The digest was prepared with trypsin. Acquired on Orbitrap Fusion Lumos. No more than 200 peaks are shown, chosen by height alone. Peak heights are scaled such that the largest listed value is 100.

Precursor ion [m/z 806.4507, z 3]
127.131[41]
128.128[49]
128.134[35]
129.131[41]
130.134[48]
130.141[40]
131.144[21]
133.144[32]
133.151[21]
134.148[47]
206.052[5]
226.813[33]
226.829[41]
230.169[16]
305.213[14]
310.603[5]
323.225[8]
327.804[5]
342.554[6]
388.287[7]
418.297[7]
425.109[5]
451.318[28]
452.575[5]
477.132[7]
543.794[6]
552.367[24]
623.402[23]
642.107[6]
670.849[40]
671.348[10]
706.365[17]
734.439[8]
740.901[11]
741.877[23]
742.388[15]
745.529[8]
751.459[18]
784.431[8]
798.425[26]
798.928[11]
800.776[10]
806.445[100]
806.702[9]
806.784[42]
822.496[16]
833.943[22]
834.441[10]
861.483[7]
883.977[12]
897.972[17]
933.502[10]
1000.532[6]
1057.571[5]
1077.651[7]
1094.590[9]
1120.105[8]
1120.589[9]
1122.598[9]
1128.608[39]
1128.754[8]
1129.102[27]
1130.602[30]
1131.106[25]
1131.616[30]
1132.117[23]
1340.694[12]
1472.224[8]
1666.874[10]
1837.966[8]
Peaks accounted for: 451.318 (y1 +K[+304.2071]), 552.367 (y2 +T), 623.402 (y3 +A), 751.459 (y4 +Q), 822.496 (y5 +A), 1077.651 (y8 +AAL), 1000.532 (y15^2), 418.297 (b1 +[+304.2071]-L), 1340.694 (b8), 670.849 (b8^2), 706.365 (b9^2 +A), 741.877 (b10^2 +A), 798.425 (b11^2 +L), 1666.874 (b12 +A), 833.943 (b12^2), 897.972 (b13^2 +Q), 734.439 (y4-NH3), 861.483 (b4-NH3), 800.776 (precursor-NH3^3), 806.445 (precursor^3), 305.213 (intact tag), 127.131 (tag reporter), 128.128 (tag reporter), 128.134 (tag reporter), 129.131 (tag reporter), 130.134 (tag reporter), 130.141 (tag reporter), 131.144 (tag reporter), 133.144 (tag reporter), 133.151 (tag reporter), 134.148 (tag reporter), 671.348 (b8^2 iso1), 798.928 (b11^2 iso1), 806.784 (precursor^3 iso1), 834.441 (b12^2 iso1)
Best match: [+304.2071]-LNW[+3.9949]RPYSDAALAQATK[+304.2071] [highly likely, 85%]
Chemical formula: C96[13C]14H175N25[15N]4O31; Theoretical neutral mass: 2416.3360 Da; Precursor mass error: -2.4 ppm; Bonds covered: 9 of 15; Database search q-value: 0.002; Protein: Thiol:disulfide interchange protein (dsbD, Q6MIB0); Neutral mass: 2416.330 Da; Order not fixed by the main ion series: N2-D8